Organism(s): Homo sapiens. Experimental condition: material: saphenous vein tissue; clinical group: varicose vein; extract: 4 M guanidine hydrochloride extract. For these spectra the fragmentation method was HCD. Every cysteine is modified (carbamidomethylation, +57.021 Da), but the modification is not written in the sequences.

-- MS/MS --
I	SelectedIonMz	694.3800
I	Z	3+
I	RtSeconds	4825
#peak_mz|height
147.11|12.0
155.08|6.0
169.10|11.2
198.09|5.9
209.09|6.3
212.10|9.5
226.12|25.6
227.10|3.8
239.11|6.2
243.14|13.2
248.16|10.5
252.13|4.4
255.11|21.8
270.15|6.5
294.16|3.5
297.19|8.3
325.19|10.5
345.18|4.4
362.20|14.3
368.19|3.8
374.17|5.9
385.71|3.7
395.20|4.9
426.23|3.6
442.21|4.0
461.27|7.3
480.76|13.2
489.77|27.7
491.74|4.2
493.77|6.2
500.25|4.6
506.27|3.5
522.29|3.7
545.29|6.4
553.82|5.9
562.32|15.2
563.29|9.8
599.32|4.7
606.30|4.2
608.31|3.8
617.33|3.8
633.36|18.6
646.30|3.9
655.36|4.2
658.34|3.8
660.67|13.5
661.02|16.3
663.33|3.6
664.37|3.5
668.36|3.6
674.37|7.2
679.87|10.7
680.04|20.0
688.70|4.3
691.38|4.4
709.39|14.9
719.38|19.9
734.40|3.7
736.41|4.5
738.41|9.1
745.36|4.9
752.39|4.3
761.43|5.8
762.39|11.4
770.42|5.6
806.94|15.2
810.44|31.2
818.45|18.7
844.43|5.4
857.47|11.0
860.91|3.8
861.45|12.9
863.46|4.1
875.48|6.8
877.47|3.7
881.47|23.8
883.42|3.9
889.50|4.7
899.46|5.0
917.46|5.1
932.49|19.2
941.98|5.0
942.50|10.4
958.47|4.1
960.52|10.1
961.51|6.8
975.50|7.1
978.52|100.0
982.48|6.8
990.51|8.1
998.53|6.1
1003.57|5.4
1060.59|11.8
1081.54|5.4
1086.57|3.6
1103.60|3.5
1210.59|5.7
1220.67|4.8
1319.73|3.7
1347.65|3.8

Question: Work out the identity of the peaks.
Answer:
147.11 y1 +K
248.16 y2 +T
362.20 y3 +N
461.27 y4 +V
562.32 y5 +T
709.39 y6 +F
810.44 y7 +T
881.47 y8 +A
978.52 y9 +P
489.77 y9++
553.82 y10++ +K
1220.67 y11 +N
1319.73 y12 +V
738.41 y14++ +GV
806.94 y15++ +H
857.47 y16++ +T
198.09 b2 +[+43.0058]-GP
255.11 b3 +G
368.19 b4 +L
606.30 b6 +TH
762.39 b8 +GV
861.45 b9 +V
975.50 b10 +N
1103.60 b11 +K
345.18 y3-NH3
545.29 y5-NH3
691.38 y6-H2O
863.46 y8-H2O
960.52 y9-H2O
961.51 y9-NH3
480.76 y9-H2O++
958.47 b10-NH3
1086.57 b11-NH3
734.40 a8
688.70 parent-NH3+++
155.08 int PG
169.10 int PA
239.11 int TH
243.14 int NK
252.13 int PAT-H2O
270.15 int PAT
294.16 int HGV
297.19 int KPA
395.20 int THGV
506.27 int PGLTH
563.29 int PGLTHG

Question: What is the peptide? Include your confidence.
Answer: [+43.0058]-GPGLTHGVVNKPATFTVNTK
Est. probability: 90%
Not ruled out: none